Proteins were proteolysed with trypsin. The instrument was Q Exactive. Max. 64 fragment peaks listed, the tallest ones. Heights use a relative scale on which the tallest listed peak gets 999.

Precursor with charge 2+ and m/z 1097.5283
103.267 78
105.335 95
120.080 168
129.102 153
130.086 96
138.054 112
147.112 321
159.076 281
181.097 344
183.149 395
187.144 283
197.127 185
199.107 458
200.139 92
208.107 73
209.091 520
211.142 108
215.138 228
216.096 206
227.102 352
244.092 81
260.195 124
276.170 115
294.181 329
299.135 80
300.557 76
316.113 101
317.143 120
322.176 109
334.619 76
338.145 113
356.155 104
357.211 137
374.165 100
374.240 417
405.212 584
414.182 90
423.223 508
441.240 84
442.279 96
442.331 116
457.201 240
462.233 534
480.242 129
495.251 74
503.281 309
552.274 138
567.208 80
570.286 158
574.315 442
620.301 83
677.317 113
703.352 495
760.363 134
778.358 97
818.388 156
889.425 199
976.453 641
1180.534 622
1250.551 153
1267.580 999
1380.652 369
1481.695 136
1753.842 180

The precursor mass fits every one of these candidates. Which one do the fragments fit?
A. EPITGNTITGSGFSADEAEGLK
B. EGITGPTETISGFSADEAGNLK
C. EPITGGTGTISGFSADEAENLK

C, EPITGGTGTISGFSADEAENLK.

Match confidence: 99%
Fragment assignments: imm(F) 120.080; y1-H2O 129.102; y1-NH3 130.086; y1 147.112; int. TG 159.076; int. PI-CO 183.149; int. IT-CO 187.144; int. IT-H2O 197.127; a2 199.107; b2-H2O 209.091; int. PI 211.142; int. IT 215.138; int. TGG 216.096; b2 227.102; int. EN 244.092; y2 260.195; int. ADE 316.113; int. TGGT 317.143; b3-H2O 322.176; y3-NH3 357.211; y3 374.240; int. ISGF 405.212; b4-H2O 423.223; b4 441.240; b5-H2O 480.242; y4 503.281; y5 574.315; y6 703.352; y7 818.388; y8 889.425; y9 976.453; y11 1180.534; y12-NH3 1250.551; y12 1267.580; y13 1380.652; y14 1481.695; y18 1753.842